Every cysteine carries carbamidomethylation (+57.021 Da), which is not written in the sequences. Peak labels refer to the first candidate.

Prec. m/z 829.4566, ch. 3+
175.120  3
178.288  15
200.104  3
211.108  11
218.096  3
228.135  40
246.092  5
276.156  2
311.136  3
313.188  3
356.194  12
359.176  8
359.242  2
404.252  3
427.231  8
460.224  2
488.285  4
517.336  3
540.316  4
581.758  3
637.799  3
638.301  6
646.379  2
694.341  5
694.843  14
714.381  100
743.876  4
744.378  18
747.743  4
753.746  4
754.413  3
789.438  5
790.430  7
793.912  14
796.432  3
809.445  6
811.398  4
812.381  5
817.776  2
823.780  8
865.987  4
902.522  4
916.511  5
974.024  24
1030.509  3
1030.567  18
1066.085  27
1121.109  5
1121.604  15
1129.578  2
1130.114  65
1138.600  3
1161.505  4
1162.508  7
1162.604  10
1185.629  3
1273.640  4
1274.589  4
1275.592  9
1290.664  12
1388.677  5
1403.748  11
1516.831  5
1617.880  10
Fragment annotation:
- internal-QA, 200.104
- b_2-NH3, 211.108
- b_2, 228.135
- y_2, 276.156
- internal-QAI, 313.188
- b_3, 356.194
- y_3, 404.252
- b_4, 427.231
- y_4, 517.336
- b_5, 540.316
- y_5, 646.379
- y_19+++, 753.746
- y_6, 789.438
- y_20+++, 796.432
- y_13++, 809.445
- precursor-NH3+++, 823.780
- y_14++, 865.987
- y_7, 902.522
- y_15++, 916.511
- y_16++, 974.024
- y_17++, 1030.567
- y_18++, 1066.085
- y_19-H2O++, 1121.109
- y_19-NH3++, 1121.604
- y_19++, 1130.114
- y_9, 1162.604
- y_20-NH3++, 1185.629
- y_10-NH3, 1273.640
- y_10, 1290.664
- y_11, 1403.748
- y_12, 1516.831
- y_13, 1617.880
Shortlist:
* VQQAIDTITLLQMEIE(me)ELKEK - 0.85
Modifications: methylation on E16
Elemental formula: C109H188N26O37S
Calculated monoisotopic mass: 2485.3349 Da
Precursor mass error: +5.2 ppm
Cleavages seen: 18 of 20
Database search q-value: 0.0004
Taxon: Escherichia coli
Precursor neutral mass: 2485.348 Da
Residues the ladder does not order: M13-E14, E20-K21

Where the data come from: The sample is from Escherichia coli. Conditions of this sample: fraction: peptide SEC fraction 7. Protein digestion was performed with trypsin. How were the spectra acquired? On Orbitrap Fusion Lumos, using HCD.